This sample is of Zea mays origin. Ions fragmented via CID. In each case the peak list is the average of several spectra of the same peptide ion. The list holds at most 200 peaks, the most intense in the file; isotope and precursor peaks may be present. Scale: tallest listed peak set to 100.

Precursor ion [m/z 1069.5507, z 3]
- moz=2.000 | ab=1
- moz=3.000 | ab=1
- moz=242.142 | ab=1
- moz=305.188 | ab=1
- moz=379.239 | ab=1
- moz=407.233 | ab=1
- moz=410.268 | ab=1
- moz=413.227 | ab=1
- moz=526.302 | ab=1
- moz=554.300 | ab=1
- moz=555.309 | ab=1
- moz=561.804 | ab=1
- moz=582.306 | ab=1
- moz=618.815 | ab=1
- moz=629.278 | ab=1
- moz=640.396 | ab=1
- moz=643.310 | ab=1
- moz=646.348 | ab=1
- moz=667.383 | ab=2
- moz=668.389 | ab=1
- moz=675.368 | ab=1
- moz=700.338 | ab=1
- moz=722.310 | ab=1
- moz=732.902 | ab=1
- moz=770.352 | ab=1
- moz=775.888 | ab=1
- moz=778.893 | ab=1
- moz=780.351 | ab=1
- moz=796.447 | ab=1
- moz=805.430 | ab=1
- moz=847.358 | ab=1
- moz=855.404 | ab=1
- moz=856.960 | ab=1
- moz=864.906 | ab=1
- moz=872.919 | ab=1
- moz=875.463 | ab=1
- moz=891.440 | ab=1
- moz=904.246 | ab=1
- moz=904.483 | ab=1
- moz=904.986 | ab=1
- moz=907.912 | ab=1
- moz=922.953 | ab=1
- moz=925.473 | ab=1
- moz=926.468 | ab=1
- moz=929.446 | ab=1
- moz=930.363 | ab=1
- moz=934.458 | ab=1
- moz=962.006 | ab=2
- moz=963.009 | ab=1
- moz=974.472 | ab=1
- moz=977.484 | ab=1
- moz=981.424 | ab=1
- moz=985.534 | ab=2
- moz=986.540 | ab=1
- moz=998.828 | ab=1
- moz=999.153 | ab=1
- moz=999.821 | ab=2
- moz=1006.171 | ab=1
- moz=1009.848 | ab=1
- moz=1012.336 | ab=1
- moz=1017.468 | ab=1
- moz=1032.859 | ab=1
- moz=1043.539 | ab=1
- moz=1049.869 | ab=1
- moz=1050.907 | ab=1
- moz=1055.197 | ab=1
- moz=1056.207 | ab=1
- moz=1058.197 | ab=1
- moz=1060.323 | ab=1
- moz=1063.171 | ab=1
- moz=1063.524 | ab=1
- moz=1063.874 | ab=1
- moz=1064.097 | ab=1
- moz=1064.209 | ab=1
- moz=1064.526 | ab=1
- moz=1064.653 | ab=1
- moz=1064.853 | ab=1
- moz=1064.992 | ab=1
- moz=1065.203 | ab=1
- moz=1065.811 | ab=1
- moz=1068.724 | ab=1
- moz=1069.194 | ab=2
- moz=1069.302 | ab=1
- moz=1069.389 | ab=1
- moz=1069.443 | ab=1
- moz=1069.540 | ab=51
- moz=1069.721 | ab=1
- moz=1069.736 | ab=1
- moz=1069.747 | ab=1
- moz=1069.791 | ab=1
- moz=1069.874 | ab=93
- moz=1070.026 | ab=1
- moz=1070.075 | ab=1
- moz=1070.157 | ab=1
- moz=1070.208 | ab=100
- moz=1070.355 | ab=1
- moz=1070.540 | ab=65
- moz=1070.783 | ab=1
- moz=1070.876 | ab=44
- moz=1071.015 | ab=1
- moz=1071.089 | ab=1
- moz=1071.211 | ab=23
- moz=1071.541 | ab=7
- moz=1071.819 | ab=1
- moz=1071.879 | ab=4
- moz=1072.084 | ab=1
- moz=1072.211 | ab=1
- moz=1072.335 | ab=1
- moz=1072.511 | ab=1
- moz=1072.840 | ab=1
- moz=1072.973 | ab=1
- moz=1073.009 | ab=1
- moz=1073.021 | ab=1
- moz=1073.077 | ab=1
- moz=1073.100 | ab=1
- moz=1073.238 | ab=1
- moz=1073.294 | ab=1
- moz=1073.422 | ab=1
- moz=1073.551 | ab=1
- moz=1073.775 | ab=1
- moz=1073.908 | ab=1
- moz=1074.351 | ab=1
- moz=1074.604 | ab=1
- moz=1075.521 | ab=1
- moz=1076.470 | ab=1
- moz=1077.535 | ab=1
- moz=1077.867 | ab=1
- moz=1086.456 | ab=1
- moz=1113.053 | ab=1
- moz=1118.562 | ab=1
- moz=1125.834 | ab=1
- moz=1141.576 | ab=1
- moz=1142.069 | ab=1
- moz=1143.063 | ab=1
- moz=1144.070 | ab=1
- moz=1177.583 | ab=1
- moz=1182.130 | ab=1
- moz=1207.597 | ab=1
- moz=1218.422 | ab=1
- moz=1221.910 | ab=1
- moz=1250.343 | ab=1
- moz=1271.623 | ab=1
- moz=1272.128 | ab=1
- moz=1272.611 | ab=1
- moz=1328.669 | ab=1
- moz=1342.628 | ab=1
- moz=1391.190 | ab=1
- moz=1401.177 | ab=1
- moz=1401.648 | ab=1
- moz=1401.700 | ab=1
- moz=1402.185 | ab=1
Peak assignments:
646.348 y(6)
985.534 y(9)
561.804 y(10)++
618.815 y(11)++
675.368 y(12)++
805.430 y(14)++
904.483 y(16)++
1141.576 y(20)++
998.828 y(26)+++
407.233 b(4)
554.300 b(5)
667.383 b(6)
796.447 b(7)
925.473 b(8)
643.310 b(11)++
700.338 b(12)++
872.919 b(15)++
929.446 b(16)++
410.268 y(4)-H2O
977.484 b(17)-NH3++
379.239 a(4)
526.302 a(5)
1063.524 precursor-H2O+++
1063.874 precursor-NH3+++
1069.540 precursor+++
555.309 b(5) 13C
668.389 b(6) 13C
904.986 y(16)++ 13C
986.540 y(9) 13C
999.153 y(26)+++ 13C
1064.209 precursor-NH3+++ 13C
1064.526 precursor-NH3+++ 13C2
1064.853 precursor-NH3+++ 13C3
1142.069 y(20)++ 13C
Best hit: LVGHFLEETC(+57.02)VNPTFIINHPEIMSPLAK
Assignment confidence: 0.99
Modifications: carbamidomethylation on C10
Molecular formula: C146H228N36O41S2
Bond coverage: 15 of 27
Order not shown by the fragments: L1-V2, G3-H4, T9-V11, P13-T14, P20-I22, M23-K28